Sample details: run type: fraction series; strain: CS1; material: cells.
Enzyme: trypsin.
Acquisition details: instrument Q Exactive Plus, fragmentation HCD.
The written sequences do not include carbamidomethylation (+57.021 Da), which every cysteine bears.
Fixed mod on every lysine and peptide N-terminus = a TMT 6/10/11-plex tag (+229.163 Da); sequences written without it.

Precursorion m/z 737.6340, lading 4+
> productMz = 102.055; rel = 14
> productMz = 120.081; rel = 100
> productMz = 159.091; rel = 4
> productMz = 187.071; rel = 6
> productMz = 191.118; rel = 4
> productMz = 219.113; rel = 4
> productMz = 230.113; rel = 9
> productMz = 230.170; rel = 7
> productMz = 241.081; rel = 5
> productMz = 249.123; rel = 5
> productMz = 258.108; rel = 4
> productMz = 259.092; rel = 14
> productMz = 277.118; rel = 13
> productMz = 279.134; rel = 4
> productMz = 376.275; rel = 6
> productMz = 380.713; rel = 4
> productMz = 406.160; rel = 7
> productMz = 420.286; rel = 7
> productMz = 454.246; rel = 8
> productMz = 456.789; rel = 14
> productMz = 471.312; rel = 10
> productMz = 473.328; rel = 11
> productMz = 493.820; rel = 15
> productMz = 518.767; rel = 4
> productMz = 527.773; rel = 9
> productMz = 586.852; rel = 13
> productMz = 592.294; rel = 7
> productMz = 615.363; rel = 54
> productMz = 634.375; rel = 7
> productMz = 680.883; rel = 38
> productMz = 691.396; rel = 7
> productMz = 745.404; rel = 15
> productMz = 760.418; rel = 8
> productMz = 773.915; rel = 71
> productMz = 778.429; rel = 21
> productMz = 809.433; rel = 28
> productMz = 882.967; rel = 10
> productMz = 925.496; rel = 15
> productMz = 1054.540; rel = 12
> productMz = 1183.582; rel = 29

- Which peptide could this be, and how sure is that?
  {"LQYGSFEEFAGEMGGEFPLRPK": 0.99}

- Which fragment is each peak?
  120.08 -> imm F, 773.92 -> y12++, 615.36 -> y9++, 680.88 -> y10++, 1183.58 -> b8, 809.43 -> y13++, 778.43 -> b5, 493.82 -> y6++, 925.50 -> b6, 745.40 -> y11++, 102.06 -> imm E, 259.09 -> internal EE, 586.85 -> y8++, 277.12 -> internal FE, 1054.54 -> b7, 473.33 -> y2, 471.31 -> b2, 882.97 -> y14++, 760.42 -> b5-H2O, 420.29 -> y5++, 230.17 -> cleaved tag, 406.16 -> internal FEE, 691.40 -> b4, 634.38 -> b3, 376.28 -> y1, 187.07 -> internal GE, 249.12 -> internal FE-CO, 241.08 -> internal EE-H2O, 258.11 -> internal AGE, 219.11 -> internal FA, 191.12 -> internal FA-CO

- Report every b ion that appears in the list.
  b2, b3, b4, b5, b6, b7 and b8.

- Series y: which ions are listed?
  y1, y2, y5, y6, y8, y9, y10, y11, y12, y13 and y14.